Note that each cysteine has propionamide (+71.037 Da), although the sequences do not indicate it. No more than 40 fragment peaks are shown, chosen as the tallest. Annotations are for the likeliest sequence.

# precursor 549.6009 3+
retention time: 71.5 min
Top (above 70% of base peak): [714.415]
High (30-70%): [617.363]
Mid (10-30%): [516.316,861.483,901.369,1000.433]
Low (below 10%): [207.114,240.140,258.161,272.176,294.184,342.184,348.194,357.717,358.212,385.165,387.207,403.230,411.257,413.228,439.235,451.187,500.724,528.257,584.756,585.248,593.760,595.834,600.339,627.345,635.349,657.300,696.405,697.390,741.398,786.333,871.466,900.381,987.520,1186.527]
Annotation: y3++ at 207.114 | y2-H2O at 258.161 | b3 at 348.194 | y6-NH3++ at 385.165 | y3 at 413.228 | y7++ at 451.187 | y8++ at 500.724 | y4 at 528.257 | y9-H2O++ at 584.756 | y9-NH3++ at 585.248 | y9++ at 593.760 | y5 at 657.300 | y6 at 786.333 | y7 at 901.369 | y8 at 1000.433 | y9 at 1186.527
Putative peptide: SFLIWVN[Deamidated]EEDHTR
Estimated probability: 99%
Mods: deamidation on N7 | Calculated monoisotopic mass: 1645.7736 Da | Precursor error: +4.4 ppm | Intensity explained: 27% | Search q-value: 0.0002 | Protein: Creatine kinase U-type, mitochondrial (CKMT1A, P12532) | Order taken from the database: S1-L3, H11-R13

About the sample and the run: Sample from Homo sapiens. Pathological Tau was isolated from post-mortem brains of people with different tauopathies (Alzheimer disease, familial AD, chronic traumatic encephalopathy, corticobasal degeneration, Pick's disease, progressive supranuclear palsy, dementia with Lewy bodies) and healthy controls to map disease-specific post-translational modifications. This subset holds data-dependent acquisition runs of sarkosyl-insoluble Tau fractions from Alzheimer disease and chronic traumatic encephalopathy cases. Protease for the digest: trypsin. Recorded on timsTOF Pro.